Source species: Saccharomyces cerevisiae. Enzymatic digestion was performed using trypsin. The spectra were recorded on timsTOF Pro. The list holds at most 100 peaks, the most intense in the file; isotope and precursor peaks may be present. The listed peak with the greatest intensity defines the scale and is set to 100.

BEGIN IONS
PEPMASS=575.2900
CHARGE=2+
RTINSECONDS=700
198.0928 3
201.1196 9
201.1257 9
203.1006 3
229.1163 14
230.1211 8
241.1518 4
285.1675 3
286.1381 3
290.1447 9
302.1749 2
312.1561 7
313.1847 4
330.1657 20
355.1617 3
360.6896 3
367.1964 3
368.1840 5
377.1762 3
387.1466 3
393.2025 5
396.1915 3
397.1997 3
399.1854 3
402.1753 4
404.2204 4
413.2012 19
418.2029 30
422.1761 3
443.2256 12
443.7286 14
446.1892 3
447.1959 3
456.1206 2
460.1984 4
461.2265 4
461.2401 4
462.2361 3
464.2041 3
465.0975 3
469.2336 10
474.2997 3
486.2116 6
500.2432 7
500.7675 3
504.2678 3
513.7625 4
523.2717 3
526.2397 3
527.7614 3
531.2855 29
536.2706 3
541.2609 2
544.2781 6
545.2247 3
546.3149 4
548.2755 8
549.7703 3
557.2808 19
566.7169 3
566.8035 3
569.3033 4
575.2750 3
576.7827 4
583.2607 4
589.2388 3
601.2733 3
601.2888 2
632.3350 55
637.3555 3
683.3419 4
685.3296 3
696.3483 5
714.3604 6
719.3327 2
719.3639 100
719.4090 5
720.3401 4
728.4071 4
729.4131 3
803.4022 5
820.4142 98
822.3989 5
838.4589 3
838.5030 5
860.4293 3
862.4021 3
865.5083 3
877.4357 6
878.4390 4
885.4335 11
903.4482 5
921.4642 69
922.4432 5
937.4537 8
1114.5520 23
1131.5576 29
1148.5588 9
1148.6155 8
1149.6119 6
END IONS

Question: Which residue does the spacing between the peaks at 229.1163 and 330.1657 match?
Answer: Taking the difference yields 101.0494, in agreement with threonine (T), residue mass 101.0477.

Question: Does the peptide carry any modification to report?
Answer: Nope.

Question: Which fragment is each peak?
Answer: {"290.1447": "y2 +DR", "418.2029": "y3 +Q", "531.2855": "y4 +L", "632.3350": "y5 +T", "719.3639": "y6 +S", "820.4142": "y7 +T", "921.4642": "y8 +T", "461.2401": "y8 2+", "229.1163": "b2 +DL", "330.1657": "b3 +T", "860.4293": "b8", "903.4482": "y8-H2O", "312.1561": "b3-H2O", "413.2012": "b4-H2O", "601.2888": "b6-H2O", "714.3604": "b7-H2O", "201.1257": "a2", "302.1749": "a3", "203.1006": "internal TT"}

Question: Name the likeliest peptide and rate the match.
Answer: DLTTSTLQDR
Confidence: 0.99

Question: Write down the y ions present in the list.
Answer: y2, y3, y4, y5, y6, y7 and y8.

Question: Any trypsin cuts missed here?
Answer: There are none.

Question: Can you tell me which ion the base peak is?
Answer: At m/z 719.3639 the ion is y6, which denotes the last 6 residues (STLQDR), charge 1+.

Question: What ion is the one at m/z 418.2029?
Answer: The ion observed at m/z 418.2029 is y3. It represents the last 3 residues (QDR), charge 1+.